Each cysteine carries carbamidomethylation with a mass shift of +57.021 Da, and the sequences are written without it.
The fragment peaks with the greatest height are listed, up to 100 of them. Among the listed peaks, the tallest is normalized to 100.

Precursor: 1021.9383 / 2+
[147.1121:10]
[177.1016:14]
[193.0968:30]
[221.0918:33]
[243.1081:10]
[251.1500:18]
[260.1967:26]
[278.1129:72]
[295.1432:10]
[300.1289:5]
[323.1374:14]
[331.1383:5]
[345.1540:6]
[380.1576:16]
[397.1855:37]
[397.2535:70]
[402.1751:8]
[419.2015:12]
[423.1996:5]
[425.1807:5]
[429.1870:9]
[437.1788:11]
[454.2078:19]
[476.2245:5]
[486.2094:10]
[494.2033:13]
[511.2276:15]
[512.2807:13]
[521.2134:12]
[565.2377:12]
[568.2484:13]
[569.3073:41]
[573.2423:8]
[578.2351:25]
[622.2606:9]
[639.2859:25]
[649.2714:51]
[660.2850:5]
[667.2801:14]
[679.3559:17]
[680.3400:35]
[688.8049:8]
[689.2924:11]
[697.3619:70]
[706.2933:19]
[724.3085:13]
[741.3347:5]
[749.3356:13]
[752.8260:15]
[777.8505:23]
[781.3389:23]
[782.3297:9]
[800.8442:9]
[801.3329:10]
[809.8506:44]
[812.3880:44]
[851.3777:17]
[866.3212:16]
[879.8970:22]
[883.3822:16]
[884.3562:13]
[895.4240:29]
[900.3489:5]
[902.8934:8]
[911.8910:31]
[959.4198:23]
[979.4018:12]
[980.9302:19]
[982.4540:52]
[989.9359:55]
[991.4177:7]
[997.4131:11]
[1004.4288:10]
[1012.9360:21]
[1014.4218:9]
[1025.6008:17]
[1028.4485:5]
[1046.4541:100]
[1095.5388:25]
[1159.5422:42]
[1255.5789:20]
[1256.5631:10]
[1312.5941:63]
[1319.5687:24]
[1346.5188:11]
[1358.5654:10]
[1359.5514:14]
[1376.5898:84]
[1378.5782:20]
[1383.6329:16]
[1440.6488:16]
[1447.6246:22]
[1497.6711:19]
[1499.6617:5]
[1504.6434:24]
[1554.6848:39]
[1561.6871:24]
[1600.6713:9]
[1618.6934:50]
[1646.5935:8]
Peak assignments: [(147.11, "y1 +K"), (260.20, "y2 +L"), (397.25, "y3 +H"), (512.28, "y4 +D"), (569.31, "y5 +G"), (697.36, "y6 +Q"), (812.39, "y7 +D"), (959.42, "y8 +M[Oxidation]"), (1046.45, "y9 +S"), (1159.54, "y10 +L"), (1319.57, "y11 +C"), (660.29, "y11++"), (1376.59, "y12 +G"), (688.80, "y12++"), (1447.62, "y13 +A"), (1504.64, "y14 +G"), (752.83, "y14++"), (1561.69, "y15 +G"), (781.34, "y15++"), (1618.69, "y16 +G"), (809.85, "y16++"), (883.38, "y17++ +F"), (911.89, "y18++ +G"), (221.09, "b2 +GY"), (278.11, "b3 +G"), (425.18, "b4 +F"), (667.28, "b8"), (724.31, "b9 +G"), (997.41, "b11 +CL"), (1346.52, "b14 +SM[Oxidation]D"), (1646.59, "b17 +QGD"), (679.36, "y6-H2O"), (680.34, "y6-NH3"), (895.42, "y8-CH4SO"), (982.45, "y9-CH4SO"), (1028.45, "y9-H2O"), (1095.54, "y10-CH4SO"), (1255.58, "y11-CH4SO"), (1312.59, "y12-CH4SO"), (1358.57, "y12-H2O"), (1359.55, "y12-NH3"), (1383.63, "y13-CH4SO"), (1440.65, "y14-CH4SO"), (1497.67, "y15-CH4SO"), (749.34, "y15-CH4SO++"), (1554.68, "y16-CH4SO"), (1600.67, "y16-H2O"), (777.85, "y16-CH4SO++"), (800.84, "y16-H2O++"), (801.33, "y16-NH3++"), (879.90, "y18-CH4SO++"), (902.89, "y18-H2O++"), (521.21, "b6-H2O"), (578.24, "b7-H2O"), (649.27, "b8-H2O"), (706.29, "b9-H2O"), (866.32, "b10-H2O"), (979.40, "b11-H2O"), (193.10, "a2"), (397.19, "a4"), (639.29, "a8"), (989.94, "prec-CH4SO++"), (1012.94, "prec-H2O++"), (243.11, "GGGA internal"), (251.15, "HL internal"), (423.20, "GDHL internal")]
Best match: GYGFGGGAGCLSM[Oxidation]DQGDHLK, 0.99
Formula: C85H127N25O30S2
Monoisotopic mass: 2041.8622 Da
Precursor error: -0.1 ppm
Bond coverage: 18 of 19
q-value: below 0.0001
Neutral mass: 2041.862 Da

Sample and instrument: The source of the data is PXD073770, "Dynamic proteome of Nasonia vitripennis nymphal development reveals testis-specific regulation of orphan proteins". This one is from Nasonia vitripennis. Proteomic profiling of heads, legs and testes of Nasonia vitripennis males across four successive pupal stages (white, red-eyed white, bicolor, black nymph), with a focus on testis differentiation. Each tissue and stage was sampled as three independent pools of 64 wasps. Proteolytic enzyme: trypsin. The data come from Q Exactive HF.